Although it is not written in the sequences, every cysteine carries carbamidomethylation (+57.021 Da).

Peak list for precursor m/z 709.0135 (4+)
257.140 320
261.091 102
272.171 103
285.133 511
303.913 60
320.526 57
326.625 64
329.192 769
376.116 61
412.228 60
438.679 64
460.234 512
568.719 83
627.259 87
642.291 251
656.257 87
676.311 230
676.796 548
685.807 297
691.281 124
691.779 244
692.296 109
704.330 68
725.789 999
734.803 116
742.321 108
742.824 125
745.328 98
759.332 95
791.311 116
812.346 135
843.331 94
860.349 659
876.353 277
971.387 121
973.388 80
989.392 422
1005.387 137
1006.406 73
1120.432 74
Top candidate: HFESTGRAS[Phospho]AEGASM[Oxidation]MEDS[Phospho]SEMGPR
Certainty: low, 40%
Other contenders: HFES[Phospho]TGRASAEGASM[Oxidation]MEDS[Phospho]SEMGPR (very low, 35%); HFEST[Phospho]GRASAEGASM[Oxidation]MEDS[Phospho]SEMGPR (very low, 15%); HFES[Phospho]TGRASAEGASMM[Oxidation]EDS[Phospho]SEMGPR (very low, 10%)
The site of the modification is ambiguous.
Measured neutral mass: 2832.025 Da
Interpreted peaks for the first candidate:
257.140 320 a2
261.091 102 ME internal
272.171 103 y2
285.133 511 b2
303.913 60 ?
320.526 57 ?
326.625 64 ?
329.192 769 y3
376.116 61 MED internal
412.228 60 ?
438.679 64 ?
460.234 512 y4
568.719 83 ?
627.259 87 b11²⁺
642.291 251 b13-H3PO4²⁺
656.257 87 ?
676.311 230 y6
676.796 548 ?
685.807 297 b14-H3PO4²⁺
691.281 124 b13²⁺
691.779 244 ?
692.296 109 ?
704.330 68 ?
725.789 999 b14-H2O²⁺
734.803 116 b14²⁺
742.321 108 ?
742.824 125 ?
745.328 98 y7-H3PO4
759.332 95 b15-H3PO4²⁺
791.311 116 ?
812.346 135 ?
843.331 94 y7
860.349 659 y8-H3PO4
876.353 277 ?
971.387 121 ?
973.388 80 ?
989.392 422 y9-H3PO4
1005.387 137 ?
1006.406 73 ?
1120.432 74 y10-H3PO4

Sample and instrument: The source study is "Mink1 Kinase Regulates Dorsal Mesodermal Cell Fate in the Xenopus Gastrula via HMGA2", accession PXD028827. organism=Xenopus tropicalis. Uninjected control and mink1 CRISPR (crispant) embryos were collected at gastrula stages 10, 11.5 and 12 (stage 12 crispants split into phenotypic and normal-looking embryos) for proteomics to find mink1 targets, each sample analysed as an enriched fraction and its flow-through. Conditions of this sample: material: whole embryo lysate, soluble fraction; genotype: mink1 crispant; treatment: Cas9 with mink1 sgRNA injection; time: stage 10. Acquisition instrument: LTQ Orbitrap Elite.